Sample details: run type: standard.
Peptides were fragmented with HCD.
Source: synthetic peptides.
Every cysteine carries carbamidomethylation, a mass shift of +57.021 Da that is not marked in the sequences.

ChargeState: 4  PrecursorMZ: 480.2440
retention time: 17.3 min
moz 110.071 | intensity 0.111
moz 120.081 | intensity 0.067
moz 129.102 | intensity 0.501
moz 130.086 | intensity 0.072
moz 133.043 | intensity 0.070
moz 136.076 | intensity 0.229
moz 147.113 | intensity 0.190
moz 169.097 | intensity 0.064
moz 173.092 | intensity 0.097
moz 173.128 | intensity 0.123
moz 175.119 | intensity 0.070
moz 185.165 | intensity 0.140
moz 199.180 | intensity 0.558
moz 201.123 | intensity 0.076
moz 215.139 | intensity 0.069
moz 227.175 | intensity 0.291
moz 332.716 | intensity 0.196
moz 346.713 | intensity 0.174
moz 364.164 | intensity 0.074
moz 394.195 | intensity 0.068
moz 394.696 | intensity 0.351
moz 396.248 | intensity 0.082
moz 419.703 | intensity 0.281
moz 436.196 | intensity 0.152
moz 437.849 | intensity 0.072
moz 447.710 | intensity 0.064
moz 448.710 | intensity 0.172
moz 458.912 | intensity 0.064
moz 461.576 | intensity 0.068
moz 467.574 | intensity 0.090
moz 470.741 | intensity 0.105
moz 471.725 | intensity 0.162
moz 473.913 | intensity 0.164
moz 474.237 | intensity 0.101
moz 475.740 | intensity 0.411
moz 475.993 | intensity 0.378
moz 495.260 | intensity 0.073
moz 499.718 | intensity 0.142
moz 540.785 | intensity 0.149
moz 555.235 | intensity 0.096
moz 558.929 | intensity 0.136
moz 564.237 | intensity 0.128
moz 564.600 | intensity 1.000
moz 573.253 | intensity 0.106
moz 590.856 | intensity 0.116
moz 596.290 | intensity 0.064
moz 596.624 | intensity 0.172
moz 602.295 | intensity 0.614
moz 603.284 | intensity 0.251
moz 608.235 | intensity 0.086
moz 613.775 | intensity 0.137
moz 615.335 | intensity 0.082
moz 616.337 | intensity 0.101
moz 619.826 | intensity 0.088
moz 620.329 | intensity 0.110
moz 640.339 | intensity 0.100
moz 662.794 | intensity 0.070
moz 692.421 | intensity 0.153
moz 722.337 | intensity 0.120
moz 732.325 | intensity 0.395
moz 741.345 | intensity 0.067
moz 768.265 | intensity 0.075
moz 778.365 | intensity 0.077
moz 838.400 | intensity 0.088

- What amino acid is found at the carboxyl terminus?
  R, arginine.

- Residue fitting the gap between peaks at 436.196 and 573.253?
  With a residue mass of 137.059, histidine (H) matches the gap of 137.057.

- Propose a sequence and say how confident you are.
  1. LLTRAHVECPPAHTCR | 0.99

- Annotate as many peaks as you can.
  110.071 immonium H, 133.043 immonium C(cam), 169.097 internal PA, 175.119 y1, 199.180 a2, 215.139 internal LT, 227.175 b2, 346.713 b6++, 396.248 b7++, 419.703 y7++, 436.196 y3, 475.740 precursor-H2O++++, 475.993 precursor-H2O++++ isotope, 499.718 y8++, 540.785 b9++, 564.237 y9++, 564.600 y14+++, 573.253 y4, 602.295 y15+++, 613.775 y10++, 692.421 b6, 741.345 y6, 838.400 y7

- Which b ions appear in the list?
  b2, b6, b7 and b9.